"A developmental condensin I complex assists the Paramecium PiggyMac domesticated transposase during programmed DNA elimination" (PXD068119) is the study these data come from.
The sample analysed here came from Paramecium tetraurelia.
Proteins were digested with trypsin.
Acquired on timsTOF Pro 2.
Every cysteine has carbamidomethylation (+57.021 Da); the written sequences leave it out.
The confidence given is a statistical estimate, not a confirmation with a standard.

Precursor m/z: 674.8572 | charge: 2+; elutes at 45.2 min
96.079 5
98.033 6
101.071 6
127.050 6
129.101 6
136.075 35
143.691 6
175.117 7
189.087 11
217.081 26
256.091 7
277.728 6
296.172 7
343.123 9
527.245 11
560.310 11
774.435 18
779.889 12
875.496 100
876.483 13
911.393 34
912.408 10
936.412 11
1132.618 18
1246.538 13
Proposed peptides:
1. SESGITTINALSR [0.90]
Elemental formula: C55H97N17O22; Monoisotopic mass: 1347.6994 Da; Error: +0.3 ppm; Explained intensity: 51%; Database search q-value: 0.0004; Stretches of unproven order: S1-E2, S3-I5, T7-I8, N9-S12
Fragment annotation:
175.117  y1
189.087  a2
217.081  b2
343.123  b4-H2O
560.310  y5
774.435  y7
875.496  y8
1132.618  y11